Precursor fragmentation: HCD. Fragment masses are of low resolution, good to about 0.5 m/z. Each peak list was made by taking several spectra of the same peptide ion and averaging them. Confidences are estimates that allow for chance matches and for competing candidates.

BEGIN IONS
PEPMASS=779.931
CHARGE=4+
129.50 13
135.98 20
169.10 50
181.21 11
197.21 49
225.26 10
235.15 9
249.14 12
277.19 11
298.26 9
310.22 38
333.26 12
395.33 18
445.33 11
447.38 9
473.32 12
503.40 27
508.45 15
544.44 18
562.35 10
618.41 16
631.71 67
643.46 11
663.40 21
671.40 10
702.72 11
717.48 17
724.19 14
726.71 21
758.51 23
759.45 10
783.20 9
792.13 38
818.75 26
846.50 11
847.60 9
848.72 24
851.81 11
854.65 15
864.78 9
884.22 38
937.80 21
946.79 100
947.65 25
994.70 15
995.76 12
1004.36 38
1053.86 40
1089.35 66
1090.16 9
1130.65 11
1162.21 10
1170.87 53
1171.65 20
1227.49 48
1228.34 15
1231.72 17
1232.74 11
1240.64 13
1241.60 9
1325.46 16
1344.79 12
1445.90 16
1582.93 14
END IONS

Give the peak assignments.
333.26,y3
503.40,y5
618.41,y6
717.48,y7
854.65,y8
1130.65,y10
1231.72,y11
1344.79,y12
1445.90,y13
1582.93,y14
792.13,y14++
848.72,y15++
946.79,y17++
631.71,y17+++
1004.36,y18++
1053.86,y19++
1089.35,y20++
726.71,y20+++
1170.87,y21++
1227.49,y22++
818.75,y22+++
851.81,y23+++
1325.46,y24++
884.22,y24+++
702.72,b14-H2O++ or y19+++
135.98,immonium Y
1232.74,y11 isotope

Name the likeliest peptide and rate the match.
LGVPTPVLYAVDPVLHTLTFEHVDGLSVK 0.99